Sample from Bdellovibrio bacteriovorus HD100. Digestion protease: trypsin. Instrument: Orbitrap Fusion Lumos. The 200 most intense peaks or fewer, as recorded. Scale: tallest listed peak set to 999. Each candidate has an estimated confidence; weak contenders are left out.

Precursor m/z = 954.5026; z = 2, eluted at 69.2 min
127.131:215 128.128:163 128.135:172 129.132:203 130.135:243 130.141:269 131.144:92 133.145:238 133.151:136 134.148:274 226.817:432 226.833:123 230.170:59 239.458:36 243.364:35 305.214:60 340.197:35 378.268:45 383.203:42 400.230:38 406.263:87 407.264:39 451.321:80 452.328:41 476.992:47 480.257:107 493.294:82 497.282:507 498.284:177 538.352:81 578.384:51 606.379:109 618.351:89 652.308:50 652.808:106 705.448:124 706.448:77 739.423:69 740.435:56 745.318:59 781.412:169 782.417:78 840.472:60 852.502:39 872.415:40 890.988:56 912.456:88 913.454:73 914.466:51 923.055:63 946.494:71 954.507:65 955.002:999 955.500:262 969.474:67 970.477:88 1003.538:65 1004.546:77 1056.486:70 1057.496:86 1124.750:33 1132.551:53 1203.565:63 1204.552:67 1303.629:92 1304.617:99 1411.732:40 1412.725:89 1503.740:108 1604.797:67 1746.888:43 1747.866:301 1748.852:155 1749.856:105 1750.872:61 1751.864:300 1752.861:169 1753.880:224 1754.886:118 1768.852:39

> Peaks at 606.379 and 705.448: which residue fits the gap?
The distance between the peaks is 99.069, which fits the residue mass of valine (V), 99.068.

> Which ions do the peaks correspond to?
reporter ion = 127.131 | reporter ion = 128.128 | reporter ion = 128.135 | reporter ion = 129.132 | reporter ion = 130.135 | reporter ion = 130.141 | reporter ion = 131.144 | reporter ion = 133.145 | reporter ion = 133.151 | reporter ion = 134.148 | intact tag = 305.214 | a1 = 378.268 | y4-NH3 = 383.203 | y4 = 400.230 | b1 = 406.263 | b1+i = 407.264 | y5-NH3 = 480.257 | b2 = 493.294 | y5 = 497.282 | y5+i = 498.284 | a3 = 578.384 | b3 = 606.379 | b4 = 705.448 | b4+i = 706.448 | parent²⁺ = 954.507 | y10 = 1056.486 | y10+i = 1057.496 | y11 = 1203.565 | b10 = 1411.732

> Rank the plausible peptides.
{"(+304.21)-TSLVFGQMNEPPGAR": "99%"}
Likely co-fragmented peptide: (+304.21)-QGGAYMGYNGPLSASVYTSNSK(+304.21) [z=3] - y1 = 451.321 | y2 = 538.352 | b4 = 618.351 | y4 = 739.423 | b5 = 781.412 | y5 = 840.472 | b6 = 912.456 | b7 = 969.474 | y6 = 1003.538